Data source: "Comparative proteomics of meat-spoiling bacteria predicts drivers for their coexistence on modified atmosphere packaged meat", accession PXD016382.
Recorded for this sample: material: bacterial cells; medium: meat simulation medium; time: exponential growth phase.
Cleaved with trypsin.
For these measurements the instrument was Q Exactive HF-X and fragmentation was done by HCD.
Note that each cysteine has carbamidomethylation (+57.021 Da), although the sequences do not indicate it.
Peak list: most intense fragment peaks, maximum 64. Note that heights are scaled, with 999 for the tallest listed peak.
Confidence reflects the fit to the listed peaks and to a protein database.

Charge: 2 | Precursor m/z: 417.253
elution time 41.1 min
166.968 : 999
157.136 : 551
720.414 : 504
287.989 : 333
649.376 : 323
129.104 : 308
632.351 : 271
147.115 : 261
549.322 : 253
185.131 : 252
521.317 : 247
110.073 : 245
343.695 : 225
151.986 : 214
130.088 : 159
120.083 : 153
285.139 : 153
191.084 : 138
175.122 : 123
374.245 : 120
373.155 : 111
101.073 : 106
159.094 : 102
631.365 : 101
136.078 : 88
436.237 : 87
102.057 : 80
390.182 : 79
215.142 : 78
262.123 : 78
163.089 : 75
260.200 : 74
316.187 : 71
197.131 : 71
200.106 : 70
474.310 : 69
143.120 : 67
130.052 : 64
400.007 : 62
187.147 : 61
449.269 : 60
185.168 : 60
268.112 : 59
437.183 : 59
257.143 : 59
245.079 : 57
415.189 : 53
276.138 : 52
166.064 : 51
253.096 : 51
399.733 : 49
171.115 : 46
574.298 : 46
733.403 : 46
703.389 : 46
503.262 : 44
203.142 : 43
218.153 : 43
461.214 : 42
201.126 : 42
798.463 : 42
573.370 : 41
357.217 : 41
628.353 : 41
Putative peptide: LAQFNIK
Chance of being right: 99%
Modifications: none; Formula: C39H64N10O10; Calculated mass: 832.4807 Da; Share of listed intensity explained: 41%; Observed mass: 832.491 Da; Residues the ladder does not order: none
Fragment assignments:
166.968 : 999 n/a
157.136 : 551 a2
720.414 : 504 y6
287.989 : 333 n/a
649.376 : 323 y5
129.104 : 308 y1-H2O
632.351 : 271 y5-NH3
147.115 : 261 y1
549.322 : 253 n/a
185.131 : 252 b2
521.317 : 247 y4
110.073 : 245 n/a
343.695 : 225 n/a
151.986 : 214 n/a
130.088 : 159 y1-NH3
120.083 : 153 immonium F
285.139 : 153 n/a
191.084 : 138 n/a
175.122 : 123 n/a
374.245 : 120 y3
373.155 : 111 n/a
101.073 : 106 immonium Q
159.094 : 102 n/a
631.365 : 101 n/a
136.078 : 88 n/a
436.237 : 87 n/a
102.057 : 80 n/a
390.182 : 79 int(QFN)
215.142 : 78 n/a
262.123 : 78 n/a
163.089 : 75 n/a
260.200 : 74 y2
316.187 : 71 n/a
197.131 : 71 n/a
200.106 : 70 n/a
474.310 : 69 n/a
143.120 : 67 n/a
130.052 : 64 n/a
400.007 : 62 n/a
187.147 : 61 n/a
449.269 : 60 n/a
185.168 : 60 n/a
268.112 : 59 n/a
437.183 : 59 n/a
257.143 : 59 n/a
245.079 : 57 n/a
415.189 : 53 n/a
276.138 : 52 n/a
166.064 : 51 n/a
253.096 : 51 n/a
399.733 : 49 n/a
171.115 : 46 n/a
574.298 : 46 n/a
733.403 : 46 n/a
703.389 : 46 y6-NH3
503.262 : 44 n/a
203.142 : 43 n/a
218.153 : 43 n/a
461.214 : 42 n/a
201.126 : 42 n/a
798.463 : 42 n/a
573.370 : 41 n/a
357.217 : 41 y3-NH3
628.353 : 41 n/a